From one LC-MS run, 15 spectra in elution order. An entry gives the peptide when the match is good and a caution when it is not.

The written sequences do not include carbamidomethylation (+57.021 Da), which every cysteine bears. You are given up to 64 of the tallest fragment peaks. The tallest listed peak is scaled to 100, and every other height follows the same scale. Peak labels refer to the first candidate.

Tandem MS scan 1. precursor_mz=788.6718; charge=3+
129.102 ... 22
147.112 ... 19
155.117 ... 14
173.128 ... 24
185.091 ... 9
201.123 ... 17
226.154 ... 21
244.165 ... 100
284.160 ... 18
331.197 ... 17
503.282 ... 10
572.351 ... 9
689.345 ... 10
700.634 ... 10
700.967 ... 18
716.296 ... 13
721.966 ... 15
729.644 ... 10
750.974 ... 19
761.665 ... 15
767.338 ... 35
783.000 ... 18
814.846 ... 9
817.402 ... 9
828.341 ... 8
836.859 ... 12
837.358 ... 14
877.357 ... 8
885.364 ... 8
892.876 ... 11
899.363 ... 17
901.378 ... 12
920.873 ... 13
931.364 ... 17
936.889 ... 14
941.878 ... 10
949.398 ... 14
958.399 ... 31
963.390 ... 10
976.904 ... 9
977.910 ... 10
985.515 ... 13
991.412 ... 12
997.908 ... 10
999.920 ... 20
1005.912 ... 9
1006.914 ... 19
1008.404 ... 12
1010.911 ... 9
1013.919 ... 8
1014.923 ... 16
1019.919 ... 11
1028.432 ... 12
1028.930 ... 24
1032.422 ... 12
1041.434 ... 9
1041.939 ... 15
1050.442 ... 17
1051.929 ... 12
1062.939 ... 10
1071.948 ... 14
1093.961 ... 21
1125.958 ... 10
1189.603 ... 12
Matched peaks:
y2	244.165
precursor-CH4SO(3+)	767.338
y17(2+)	958.399
a2	173.128
y1-H2O	129.102
y2-H2O	226.154
y20-CH4SO(2+)	1093.961
y1	147.112
y20(3+)	750.974
precursor-NH3(3+)	783.000
b3-H2O	284.160
b2	201.123
y3	331.197
y19(3+)	721.966
y17-H2O(2+)	949.398
y15(2+) isotope	837.358
y16(2+)	901.378
y15(2+)	836.859
y20(2+)	1125.958
y7	689.345
y5	503.282
y8	817.402
y15-NH3(2+)	828.341
Rank 1: LSTM(+15.99)NESNCITLEQGEATSPK with a calcium ion in place of two protons (+37.947 Da); the site is not settled - 0.90

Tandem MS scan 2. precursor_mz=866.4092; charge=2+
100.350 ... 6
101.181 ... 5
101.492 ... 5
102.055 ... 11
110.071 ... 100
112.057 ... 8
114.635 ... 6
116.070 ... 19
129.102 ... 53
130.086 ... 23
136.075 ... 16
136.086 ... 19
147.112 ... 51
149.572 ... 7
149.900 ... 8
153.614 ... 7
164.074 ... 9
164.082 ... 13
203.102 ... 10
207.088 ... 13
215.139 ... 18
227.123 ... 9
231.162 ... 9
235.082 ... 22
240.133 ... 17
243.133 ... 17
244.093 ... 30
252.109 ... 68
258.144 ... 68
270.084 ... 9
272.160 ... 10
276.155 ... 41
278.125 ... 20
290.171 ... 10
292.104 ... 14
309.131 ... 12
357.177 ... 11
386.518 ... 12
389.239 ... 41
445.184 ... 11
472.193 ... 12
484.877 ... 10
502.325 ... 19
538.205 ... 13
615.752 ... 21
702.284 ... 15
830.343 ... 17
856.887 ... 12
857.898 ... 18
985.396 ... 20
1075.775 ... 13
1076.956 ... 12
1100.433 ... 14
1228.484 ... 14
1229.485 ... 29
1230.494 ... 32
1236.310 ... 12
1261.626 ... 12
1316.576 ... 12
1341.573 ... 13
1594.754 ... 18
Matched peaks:
imm H	110.071
y2-H2O	258.144
b2	252.109
y1-H2O	129.102
y1	147.112
y3	389.239
y2	276.155
b11	1230.494
y1-NH3	130.086
b2-NH3	235.082
b11(2+)	615.752
y4	502.325
y14	1594.754
precursor-NH3(2+)	857.898
int(IE-CO)	215.139
b8	830.343
int(IE)	243.133
imm Y	136.075
b6	702.284
b3-NH3	292.104
b3	309.131
b4	472.193
imm E	102.055
Rank 1: HNGYTEGAE(+14.02)NE(+14.02)LIEK - 0.85
Molecular formula: C74H114N20O28 | Order taken from the database: T5-E6, G7-A8, E9-E11

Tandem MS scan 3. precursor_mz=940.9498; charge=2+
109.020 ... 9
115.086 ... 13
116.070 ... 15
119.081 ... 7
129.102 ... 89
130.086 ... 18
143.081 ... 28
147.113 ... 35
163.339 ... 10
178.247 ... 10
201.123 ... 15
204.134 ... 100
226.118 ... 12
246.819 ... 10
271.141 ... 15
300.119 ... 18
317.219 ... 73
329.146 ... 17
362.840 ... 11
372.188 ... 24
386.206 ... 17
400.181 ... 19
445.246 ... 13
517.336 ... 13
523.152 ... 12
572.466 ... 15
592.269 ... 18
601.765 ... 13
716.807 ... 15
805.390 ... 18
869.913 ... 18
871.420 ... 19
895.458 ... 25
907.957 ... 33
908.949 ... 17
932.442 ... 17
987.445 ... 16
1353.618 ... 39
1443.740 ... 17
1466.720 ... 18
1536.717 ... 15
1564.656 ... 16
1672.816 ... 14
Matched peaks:
y2	204.134
y1-H2O	129.102
y3	317.219
y12	1353.618
y1	147.113
b2	143.081
y8	895.458
a5	372.188
b5	400.181
b9	871.420
y1-NH3	130.086
b12-H2O(2+)	592.269
y15(2+)	805.390
y16(2+)	869.913
int(EGAK)	386.206
precursor-NH3(2+)	932.442
b4	329.146
int(SL)	201.123
a2	115.086
y5	517.336
Rank 1: AAEGAKDDLDNTM(+31.99)SLLGK - 0.85
Molecular formula: C76H129N21O32S | Order taken from the database: D7-L9, N11-M13, S14-L15

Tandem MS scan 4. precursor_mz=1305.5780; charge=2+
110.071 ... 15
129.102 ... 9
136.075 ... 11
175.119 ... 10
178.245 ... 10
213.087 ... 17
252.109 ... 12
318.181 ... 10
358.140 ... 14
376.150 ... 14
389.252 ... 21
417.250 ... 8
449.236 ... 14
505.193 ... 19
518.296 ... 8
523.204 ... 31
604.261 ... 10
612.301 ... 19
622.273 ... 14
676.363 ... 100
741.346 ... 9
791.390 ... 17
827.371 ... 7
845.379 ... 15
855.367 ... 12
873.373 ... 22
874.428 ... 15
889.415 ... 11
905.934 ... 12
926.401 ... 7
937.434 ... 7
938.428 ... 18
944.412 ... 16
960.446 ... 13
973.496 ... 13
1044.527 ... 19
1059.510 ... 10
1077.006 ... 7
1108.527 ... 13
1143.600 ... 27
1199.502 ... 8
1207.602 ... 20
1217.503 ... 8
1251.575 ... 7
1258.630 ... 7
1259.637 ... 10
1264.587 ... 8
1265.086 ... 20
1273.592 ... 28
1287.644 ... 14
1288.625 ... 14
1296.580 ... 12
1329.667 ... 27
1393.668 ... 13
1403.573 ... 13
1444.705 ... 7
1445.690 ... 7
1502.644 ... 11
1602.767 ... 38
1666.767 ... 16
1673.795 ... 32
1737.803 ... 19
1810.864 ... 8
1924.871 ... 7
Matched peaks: -
Rank 1: no peptide assigned

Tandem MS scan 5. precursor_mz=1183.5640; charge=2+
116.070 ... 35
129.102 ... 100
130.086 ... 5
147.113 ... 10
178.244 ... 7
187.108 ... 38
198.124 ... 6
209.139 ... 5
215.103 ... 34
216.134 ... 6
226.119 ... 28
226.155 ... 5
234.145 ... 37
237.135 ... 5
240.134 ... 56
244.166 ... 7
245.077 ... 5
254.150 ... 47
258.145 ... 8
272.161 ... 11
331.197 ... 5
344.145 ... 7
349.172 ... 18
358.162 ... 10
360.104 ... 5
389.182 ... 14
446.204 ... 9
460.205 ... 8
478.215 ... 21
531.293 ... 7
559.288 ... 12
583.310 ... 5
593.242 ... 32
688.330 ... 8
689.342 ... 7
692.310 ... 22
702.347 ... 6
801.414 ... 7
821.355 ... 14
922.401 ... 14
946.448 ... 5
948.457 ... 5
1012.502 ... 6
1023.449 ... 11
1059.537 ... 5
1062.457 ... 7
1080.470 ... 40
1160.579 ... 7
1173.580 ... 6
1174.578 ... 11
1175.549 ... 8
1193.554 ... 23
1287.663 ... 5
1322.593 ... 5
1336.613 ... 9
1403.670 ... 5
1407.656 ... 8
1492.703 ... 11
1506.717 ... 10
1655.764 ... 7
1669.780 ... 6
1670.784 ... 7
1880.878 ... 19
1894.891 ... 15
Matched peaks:
y1-H2O	129.102
int(E(+14.02)K-H2O)	254.150
y10	1080.470
a2	187.108
y2	234.145
b2	215.103
y5	593.242
int(PQ)	226.119
y11	1193.554
y6	692.310
y4	478.215
y17	1880.878
y3	349.172
int(PQY)	389.182
y7	821.355
y8	922.401
int(PQYGL)	559.288
y14	1492.703
y9	1023.449
int(E(+14.02)K)	272.161
b3	358.162
y1	147.113
int(PQYG)	446.204
y4-H2O	460.205
y11-H2O	1175.549
int(PQYGLE)	688.330
int(E(+14.02)K-CO)	244.166
y10-H2O	1062.457
y15	1655.764
int(EVD)	344.145
y2-H2O	216.134
int(PQ-CO)	198.124
b10	1173.580
y1-NH3	130.086
y12	1322.593
int(DED)	360.104
int(DE)	245.077
int(KP)	226.155
b5	583.310
Rank 1: DVE(+14.02)KPQYGLELGTTEVDEDSK - 0.60; or DVEKPQYGLE(+14.02)LGTTEVDEDSK - 0.25
Same sequence; the site is what is uncertain.

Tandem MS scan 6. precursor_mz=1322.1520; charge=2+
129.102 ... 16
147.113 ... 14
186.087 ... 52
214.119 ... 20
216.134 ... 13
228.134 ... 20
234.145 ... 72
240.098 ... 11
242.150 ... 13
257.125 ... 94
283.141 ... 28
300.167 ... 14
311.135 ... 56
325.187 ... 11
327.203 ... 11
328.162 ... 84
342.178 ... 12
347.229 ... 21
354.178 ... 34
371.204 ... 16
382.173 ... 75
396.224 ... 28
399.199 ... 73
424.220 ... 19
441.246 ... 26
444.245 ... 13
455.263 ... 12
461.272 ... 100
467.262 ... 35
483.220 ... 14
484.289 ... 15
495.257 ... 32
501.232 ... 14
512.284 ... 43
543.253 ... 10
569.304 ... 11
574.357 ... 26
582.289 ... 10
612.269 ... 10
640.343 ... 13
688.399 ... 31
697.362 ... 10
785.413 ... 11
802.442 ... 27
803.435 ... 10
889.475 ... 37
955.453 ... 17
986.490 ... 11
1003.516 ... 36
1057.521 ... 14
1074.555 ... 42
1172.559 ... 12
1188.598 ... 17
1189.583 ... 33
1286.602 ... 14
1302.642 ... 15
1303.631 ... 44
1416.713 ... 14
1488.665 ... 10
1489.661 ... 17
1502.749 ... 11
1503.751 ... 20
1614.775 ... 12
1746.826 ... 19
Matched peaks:
y4	461.272
b3	257.125
b4	328.162
b5-NH3	382.173
b5	399.199
y2	234.145
b4-NH3	311.135
b2	186.087
y12	1303.631
b6	512.284
y10	1074.555
y8	889.475
y9	1003.516
y11	1189.583
b6-NH3	495.257
y6	688.399
y7	802.442
y5	574.357
y3	347.229
int(AAA)	214.119
y14	1503.751
int(LN)	228.134
y16	1746.826
y1-H2O	129.102
a5	371.204
a6	484.289
y10-NH3	1057.521
y13	1416.713
a4	300.167
y12-NH3	1286.602
y1	147.113
y2-H2O	216.134
int(LQ)	242.150
y4-NH3	444.245
b7	640.343
y15-NH3	1614.775
int(NNI)	342.178
int(NINI)	455.263
y11-NH3	1172.559
int(AAAL)	327.203
y9-NH3	986.490
b3-NH3	240.098
y7-NH3	785.413
b8	697.362
Rank 1: ANAAALQGSLDQSLNN(+0.98)ANSNNINISK - 0.85; or ANAAALQGSLDQSLN(+0.98)NANSNNINISK - 0.15
Same sequence; the site is what is uncertain.
Molecular formula: C107H179N35O43 | Order taken from the database: A1-N2, S9-L10, D11-Q12

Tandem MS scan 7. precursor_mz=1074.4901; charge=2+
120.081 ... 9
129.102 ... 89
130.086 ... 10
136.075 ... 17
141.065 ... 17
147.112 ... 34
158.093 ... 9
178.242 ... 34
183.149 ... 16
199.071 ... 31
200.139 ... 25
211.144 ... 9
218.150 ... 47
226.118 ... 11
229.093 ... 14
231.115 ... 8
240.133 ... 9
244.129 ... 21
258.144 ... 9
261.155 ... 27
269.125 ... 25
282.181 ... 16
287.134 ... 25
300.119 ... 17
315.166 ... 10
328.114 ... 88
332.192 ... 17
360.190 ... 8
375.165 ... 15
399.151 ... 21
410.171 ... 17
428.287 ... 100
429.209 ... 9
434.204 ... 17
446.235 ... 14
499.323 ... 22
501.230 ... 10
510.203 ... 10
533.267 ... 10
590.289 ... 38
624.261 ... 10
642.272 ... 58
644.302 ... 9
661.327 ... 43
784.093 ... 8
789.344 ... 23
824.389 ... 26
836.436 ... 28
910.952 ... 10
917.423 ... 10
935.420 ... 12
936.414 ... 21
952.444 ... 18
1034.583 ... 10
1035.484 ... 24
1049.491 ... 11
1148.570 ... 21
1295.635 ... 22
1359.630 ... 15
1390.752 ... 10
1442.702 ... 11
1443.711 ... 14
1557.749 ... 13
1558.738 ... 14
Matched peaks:
y1-H2O	129.102
b3	328.114
b6	642.272
y7	661.327
y6	590.289
y1	147.112
b2	199.071
y2	261.155
y8	824.389
int(AK)	200.139
y10-CH4SO	1035.484
b7	789.344
y12-CH4SO	1295.635
b4	399.151
y2-NH3	244.129
b8	936.414
y11-CH4SO	1148.570
y9	952.444
int(DFF)	410.171
imm Y	136.075
a3	300.119
y3	332.192
y12	1359.630
y4	446.235
y13-CH4SO isotope	1443.711
y9-NH3	935.420
b9	1049.491
y13-CH4SO	1442.702
int(M(+15.99)QYA)	510.203
b6-H2O	624.261
y5	533.267
y3-NH3	315.166
y1-NH3	130.086
y4-NH3	429.209
imm F	120.081
y7-NH3	644.302
Rank 1: (+26.02)-DGEAKDFFLM(+15.99)QYAGSNANK - 0.90
Order taken from the database: D1-G2, K5-D6

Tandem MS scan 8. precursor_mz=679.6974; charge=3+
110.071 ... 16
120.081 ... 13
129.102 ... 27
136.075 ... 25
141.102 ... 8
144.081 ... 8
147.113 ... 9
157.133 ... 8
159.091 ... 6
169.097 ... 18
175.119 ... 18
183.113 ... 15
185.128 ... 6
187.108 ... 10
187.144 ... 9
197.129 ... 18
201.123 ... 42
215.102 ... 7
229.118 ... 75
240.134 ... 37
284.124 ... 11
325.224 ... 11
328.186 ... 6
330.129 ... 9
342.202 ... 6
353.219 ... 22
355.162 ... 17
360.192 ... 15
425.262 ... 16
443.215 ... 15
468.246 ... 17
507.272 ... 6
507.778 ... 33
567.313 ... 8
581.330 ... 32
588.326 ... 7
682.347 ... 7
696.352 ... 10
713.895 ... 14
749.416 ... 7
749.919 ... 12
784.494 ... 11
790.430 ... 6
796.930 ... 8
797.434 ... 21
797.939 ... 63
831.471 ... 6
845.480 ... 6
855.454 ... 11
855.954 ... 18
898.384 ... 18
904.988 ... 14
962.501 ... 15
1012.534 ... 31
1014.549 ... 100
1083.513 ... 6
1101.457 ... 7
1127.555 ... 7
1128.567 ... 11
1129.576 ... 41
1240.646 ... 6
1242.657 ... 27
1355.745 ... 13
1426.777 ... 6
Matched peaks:
y8	1014.549
b2	229.118
y14(2+)	797.939
a2	201.123
y9	1129.576
int(PAA)	240.134
y8(2+)	507.778
int(PAALLD)	581.330
y10	1242.657
int(PAAL)	353.219
y15(2+) isotope	855.954
int(PA)	169.097
y1	175.119
int(DPAA)	355.162
imm H	110.071
b4	443.215
y17(2+)	962.501
y16(2+)	904.988
y12(2+)	713.895
imm F	120.081
y11	1355.745
y13(2+) isotope	749.919
y15(2+)	855.454
int(DPA)	284.124
int(DV-CO)	187.108
int(DVD)	330.129
int(AL-CO)	157.133
int(PA-CO)	141.102
y13(2+)	749.416
y4	588.326
int(DV)	215.102
b7	682.347
y12	1426.777
int(LLD)	342.202
int(AL)	185.128
b3	328.186
Rank 1: IDVDPAALLDPSNKFH(+15.99)LR - 0.30; or IDVDPAALLDP(+15.99)SNKFHLR - 0.25
Same sequence; the site is what is uncertain.

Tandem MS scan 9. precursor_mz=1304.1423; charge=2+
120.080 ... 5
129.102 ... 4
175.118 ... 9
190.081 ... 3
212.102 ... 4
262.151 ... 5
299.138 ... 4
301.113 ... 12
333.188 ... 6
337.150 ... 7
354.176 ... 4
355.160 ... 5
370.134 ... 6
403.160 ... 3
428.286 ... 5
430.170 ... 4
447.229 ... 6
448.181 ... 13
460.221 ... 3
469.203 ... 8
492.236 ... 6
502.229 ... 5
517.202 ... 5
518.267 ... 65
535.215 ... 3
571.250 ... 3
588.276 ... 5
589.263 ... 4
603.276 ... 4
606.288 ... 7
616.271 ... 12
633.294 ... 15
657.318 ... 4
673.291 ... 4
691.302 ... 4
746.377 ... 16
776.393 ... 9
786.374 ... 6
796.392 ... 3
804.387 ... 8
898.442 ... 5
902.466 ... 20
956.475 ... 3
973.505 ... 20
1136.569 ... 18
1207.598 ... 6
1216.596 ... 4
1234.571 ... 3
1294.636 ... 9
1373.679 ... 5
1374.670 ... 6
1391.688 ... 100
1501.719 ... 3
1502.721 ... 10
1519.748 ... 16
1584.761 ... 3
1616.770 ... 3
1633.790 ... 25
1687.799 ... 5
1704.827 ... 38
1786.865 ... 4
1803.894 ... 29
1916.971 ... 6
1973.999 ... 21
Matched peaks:
y14	1391.688
y5	518.267
y17	1704.827
y18	1803.894
y16	1633.790
y20	1973.999
y10	973.505
y9	902.466
y11	1136.569
y7	746.377
y15	1519.748
y6	633.294
b4	448.181
int(N(+0.98)GQ)	301.113
b6-H2O	616.271
y15-NH3	1502.721
a8	776.393
y1	175.118
y13	1294.636
b8	804.387
y12	1207.598
y4	447.229
y14-NH3	1374.670
b8-H2O	786.374
y3	333.188
y19	1916.971
b5-H2O	517.202
imm F	120.080
y2	262.151
b17-H2O	1687.799
y14-H2O	1373.679
b4-H2O	430.170
b12	1216.596
b7	691.302
y18-NH3	1786.865
b7-H2O	673.291
b5	535.215
b16-H2O	1616.770
b10-H2O	956.475
Rank 1: FN(+0.98)GQSVGIVANQPSAYAGVLDANASR - 0.90; or FNGQ(+0.98)SVGIVANQPSAYAGVLDANASR - 0.05
Same sequence; the site is what is uncertain.
Molecular formula: C112H175N33O39 | Order taken from the database: F1-Q4, G18-V19

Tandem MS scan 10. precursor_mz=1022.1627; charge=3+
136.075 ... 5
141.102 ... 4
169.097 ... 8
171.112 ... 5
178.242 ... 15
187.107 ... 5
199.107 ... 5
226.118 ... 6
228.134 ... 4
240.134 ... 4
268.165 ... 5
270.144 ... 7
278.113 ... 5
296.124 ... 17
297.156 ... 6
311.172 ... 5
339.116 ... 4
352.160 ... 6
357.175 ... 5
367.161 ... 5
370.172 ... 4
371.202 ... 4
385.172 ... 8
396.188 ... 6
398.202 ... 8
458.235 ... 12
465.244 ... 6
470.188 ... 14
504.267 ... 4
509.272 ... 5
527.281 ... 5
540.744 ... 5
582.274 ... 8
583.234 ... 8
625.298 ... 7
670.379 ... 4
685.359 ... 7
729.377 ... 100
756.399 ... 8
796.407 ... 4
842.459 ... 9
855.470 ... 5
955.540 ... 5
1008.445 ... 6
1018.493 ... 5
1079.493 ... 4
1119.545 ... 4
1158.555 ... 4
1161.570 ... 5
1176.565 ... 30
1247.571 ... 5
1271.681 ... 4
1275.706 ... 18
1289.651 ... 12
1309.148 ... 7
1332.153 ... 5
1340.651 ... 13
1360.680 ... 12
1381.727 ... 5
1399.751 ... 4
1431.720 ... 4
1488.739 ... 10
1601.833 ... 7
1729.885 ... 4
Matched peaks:
y11	1176.565
b3-H2O	296.124
y28(2+)	1340.651
y13	1360.680
y4	458.235
y12	1289.651
y15	1488.739
b4	385.172
y7	756.399
y16	1601.833
y6	685.359
int(APG)	226.118
imm Y	136.075
y9	1018.493
b4-H2O	367.161
a4	357.175
y8	855.470
y28-NH3(2+)	1332.153
y14	1431.720
y3	371.202
y10	1119.545
y11-H2O	1158.555
y18	1729.885
int(PGGGT)	370.172
Rank 1: ESPAPGGGTISAYM(+15.99)GALGAALGTM(+31.99)VANLSSHK - 0.25; or ESPAP(+15.99)GGGTISAYMGALGAALGTM(+31.99)VANLSSHK - 0.15
Same sequence; the site is what is uncertain.

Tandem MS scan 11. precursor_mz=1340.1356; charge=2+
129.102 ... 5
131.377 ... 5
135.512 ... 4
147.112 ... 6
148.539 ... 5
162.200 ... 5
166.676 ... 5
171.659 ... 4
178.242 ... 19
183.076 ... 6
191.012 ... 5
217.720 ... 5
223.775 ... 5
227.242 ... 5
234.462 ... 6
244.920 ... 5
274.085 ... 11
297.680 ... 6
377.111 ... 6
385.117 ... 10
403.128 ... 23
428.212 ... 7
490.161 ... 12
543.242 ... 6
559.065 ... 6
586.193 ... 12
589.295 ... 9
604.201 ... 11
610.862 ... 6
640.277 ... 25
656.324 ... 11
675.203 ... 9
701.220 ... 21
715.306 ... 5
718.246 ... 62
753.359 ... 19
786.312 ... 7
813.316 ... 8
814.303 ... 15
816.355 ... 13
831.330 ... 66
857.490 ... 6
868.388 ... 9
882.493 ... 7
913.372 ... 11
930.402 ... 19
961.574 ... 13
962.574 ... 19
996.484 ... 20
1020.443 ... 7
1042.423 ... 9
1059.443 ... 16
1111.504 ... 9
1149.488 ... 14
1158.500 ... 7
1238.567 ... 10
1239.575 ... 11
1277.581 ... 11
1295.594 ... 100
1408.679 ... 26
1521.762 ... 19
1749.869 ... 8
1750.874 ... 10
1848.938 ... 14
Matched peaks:
y11	1295.594
b7	831.330
b6	718.246
y12	1408.679
y5	640.277
b3	403.128
b6-NH3	701.220
y8	996.484
y6	753.359
y13	1521.762
b8	930.402
b9	1059.443
b7-NH3	814.303
y16	1848.938
b4	490.161
b5-H2O	586.193
b5	604.201
y11-H2O	1277.581
int(PSDKDL)	656.324
b8-NH3	913.372
b2	274.085
b3-H2O	385.117
y15 isotope	1750.874
y7	868.388
b9-NH3	1042.423
y9	1111.504
b7-H2O	813.316
y15	1749.869
b10	1158.500
int(PSDK)	428.212
int(PSDKD)	543.242
y1	147.112
y1-H2O	129.102
Rank 1: (+26.02)-CSESNNIVEVIIPSDKDLCGFEK - 0.85
Order taken from the database: C1-S2, P13-S14, C19-E22

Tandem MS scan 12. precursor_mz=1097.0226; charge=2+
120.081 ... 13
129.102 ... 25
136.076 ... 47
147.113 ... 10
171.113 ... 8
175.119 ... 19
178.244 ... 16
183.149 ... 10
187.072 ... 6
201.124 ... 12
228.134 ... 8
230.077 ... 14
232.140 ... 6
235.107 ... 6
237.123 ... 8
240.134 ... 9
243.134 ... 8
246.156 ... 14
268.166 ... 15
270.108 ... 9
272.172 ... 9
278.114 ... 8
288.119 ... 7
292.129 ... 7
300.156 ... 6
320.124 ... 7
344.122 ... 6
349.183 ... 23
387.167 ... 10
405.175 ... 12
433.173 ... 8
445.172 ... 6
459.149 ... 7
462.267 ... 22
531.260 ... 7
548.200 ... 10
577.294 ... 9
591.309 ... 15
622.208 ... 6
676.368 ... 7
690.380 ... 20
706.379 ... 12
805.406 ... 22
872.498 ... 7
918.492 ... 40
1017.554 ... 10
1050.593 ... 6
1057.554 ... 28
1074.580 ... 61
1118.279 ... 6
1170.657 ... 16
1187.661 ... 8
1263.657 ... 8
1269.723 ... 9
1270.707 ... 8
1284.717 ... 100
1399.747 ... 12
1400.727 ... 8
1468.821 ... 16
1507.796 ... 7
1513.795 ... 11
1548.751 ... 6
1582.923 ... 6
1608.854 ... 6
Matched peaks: -
Rank 1: not identified

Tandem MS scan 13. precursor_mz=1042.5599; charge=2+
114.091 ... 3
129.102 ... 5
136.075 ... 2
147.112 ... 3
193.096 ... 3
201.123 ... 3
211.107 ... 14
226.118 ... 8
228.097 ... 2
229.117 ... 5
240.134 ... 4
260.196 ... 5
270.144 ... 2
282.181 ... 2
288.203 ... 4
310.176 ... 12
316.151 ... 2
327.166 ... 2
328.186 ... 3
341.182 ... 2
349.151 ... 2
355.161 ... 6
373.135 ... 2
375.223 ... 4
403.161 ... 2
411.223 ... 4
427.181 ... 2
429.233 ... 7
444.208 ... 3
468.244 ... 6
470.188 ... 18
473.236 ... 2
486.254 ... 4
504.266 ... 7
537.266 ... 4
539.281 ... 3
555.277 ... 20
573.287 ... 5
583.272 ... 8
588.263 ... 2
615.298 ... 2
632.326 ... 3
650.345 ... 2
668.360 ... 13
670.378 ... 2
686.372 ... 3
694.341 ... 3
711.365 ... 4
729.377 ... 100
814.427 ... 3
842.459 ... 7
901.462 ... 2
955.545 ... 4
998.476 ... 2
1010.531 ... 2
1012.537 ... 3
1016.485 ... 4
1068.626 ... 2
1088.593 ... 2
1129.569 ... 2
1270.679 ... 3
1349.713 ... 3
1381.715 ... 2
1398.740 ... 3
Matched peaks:
y6	729.377
b6-H2O	555.277
int(PQED)	470.188
b2-H2O	211.107
b7-H2O	668.360
b3-H2O	310.176
int(PQEDL)	583.272
int(PQ)	226.118
b4	429.233
y4	504.266
y7	842.459
b5-H2O	468.244
int(PQE)	355.161
b2	229.117
y2	260.196
b6	573.287
y1-H2O	129.102
b4-H2O	411.223
b10	1016.485
y6-H2O	711.365
y3	375.223
y8	955.545
b5	486.254
b3	328.186
a2	201.123
y11	1270.679
b7	686.372
y1	147.112
b8	814.427
y5	632.326
int(IQSD)	444.208
y12	1398.740
a1	114.091
y12-NH3	1381.715
b11	1129.569
int(QED)	373.135
b10-H2O	998.476
y9	1068.626
b9	901.462
y5-NH3	615.298
int(SDI)	316.151
Rank 1: (+42.01)-VSVTGSIQSDILIPQEDLK - 0.85
Molecular formula: C91H154N22O33 | Order taken from the database: V1-S2

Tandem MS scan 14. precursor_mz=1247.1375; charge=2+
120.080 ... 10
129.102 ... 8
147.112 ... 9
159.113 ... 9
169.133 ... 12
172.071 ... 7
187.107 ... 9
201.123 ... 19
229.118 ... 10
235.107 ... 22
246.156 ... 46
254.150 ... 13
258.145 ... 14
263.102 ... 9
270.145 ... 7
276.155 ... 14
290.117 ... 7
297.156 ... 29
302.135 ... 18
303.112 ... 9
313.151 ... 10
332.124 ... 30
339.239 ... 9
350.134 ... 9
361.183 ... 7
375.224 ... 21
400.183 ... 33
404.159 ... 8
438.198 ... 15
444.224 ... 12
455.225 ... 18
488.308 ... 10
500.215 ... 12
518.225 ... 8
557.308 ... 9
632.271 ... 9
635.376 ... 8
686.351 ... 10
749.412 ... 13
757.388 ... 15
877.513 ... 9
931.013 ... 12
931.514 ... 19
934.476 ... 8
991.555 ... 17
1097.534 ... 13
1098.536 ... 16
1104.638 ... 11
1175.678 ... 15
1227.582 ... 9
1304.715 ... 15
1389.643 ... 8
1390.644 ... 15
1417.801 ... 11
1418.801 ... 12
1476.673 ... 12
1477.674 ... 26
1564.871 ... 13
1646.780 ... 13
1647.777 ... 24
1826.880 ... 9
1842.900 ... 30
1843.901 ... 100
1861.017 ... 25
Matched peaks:
b4	400.183
int(PAQ)	297.156
y16	1861.017
y3	375.224
y16(2+) isotope	931.514
a2	201.123
y8	991.555
y10	1175.678
y11	1304.715
y2-H2O	258.145
y2	276.155
y6	749.412
y13	1564.871
y16(2+)	931.013
y12 isotope	1418.801
int(PAQF)	444.224
y12	1417.801
y9	1104.638
y4	488.308
imm F	120.080
b2	229.118
int(PAQFLE)	686.351
b6	632.271
y7	877.513
y1	147.112
int(PAQFL)	557.308
int(NGM)	303.112
y5	635.376
int(NGMT)	404.159
y1-H2O	129.102
int(TPA)	270.145
int(GMT)	290.117
Rank 1: DLNGMTPAQFLEALNKNFIVEK at M+1 - 0.45; or DLN(+0.98)GMTPAQFLEALNKNFIVEK - 0.30; or DLNGMTPAQ(+0.98)FLEALNKNFIVEK - 0.15

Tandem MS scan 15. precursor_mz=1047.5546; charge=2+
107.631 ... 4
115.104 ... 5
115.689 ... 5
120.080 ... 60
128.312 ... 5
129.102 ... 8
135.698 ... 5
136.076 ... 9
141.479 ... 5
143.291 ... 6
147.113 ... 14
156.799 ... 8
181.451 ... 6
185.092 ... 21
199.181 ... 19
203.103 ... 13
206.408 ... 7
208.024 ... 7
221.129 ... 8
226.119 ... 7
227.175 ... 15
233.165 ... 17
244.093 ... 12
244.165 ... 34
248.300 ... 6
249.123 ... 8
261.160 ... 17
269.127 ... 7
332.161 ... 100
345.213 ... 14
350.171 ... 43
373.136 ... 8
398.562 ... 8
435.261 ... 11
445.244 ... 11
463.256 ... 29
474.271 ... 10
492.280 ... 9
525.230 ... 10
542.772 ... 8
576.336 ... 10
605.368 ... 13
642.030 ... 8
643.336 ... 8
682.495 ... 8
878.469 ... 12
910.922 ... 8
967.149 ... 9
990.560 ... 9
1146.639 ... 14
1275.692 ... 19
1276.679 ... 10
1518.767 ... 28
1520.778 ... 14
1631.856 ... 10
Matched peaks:
b3-H2O	332.161
imm F	120.080
b3	350.171
y2	244.165
b4	463.256
y13	1518.767
b2-H2O	185.092
y11	1275.692
int(II-CO)	199.181
int(FI-CO)	233.165
int(FI)	261.160
int(II)	227.175
y1	147.113
y10	1146.639
y3	345.213
y5	605.368
b2	203.103
int(NE)	244.093
a4	435.261
b4-H2O	445.244
b5	576.336
y4-H2O	474.271
y14	1631.856
y8	990.560
y4	492.280
int(TF)	249.123
int(TF-CO)	221.129
int(NEE)	373.136
y1-H2O	129.102
Rank 1: TTFIINEEGVIEE(+14.02)IFTPK - 0.45; or TTFIINEEGVIE(+14.02)EIFTPK - 0.40
Same sequence; the site is what is uncertain.

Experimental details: The sample was taken from Prevotella intermedia ATCC 25611 = DSM 20706. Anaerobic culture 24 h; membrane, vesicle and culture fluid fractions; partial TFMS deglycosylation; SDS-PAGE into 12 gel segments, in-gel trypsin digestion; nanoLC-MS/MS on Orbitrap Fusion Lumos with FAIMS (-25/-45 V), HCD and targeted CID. Sample conditions: strain: ATCC 25611; medium: brain-heart infusion and tryptic soy broth with hemin, vitamin K and cysteine; time: 24 h growth. The digestion used trypsin. Data were collected on Orbitrap Fusion Lumos.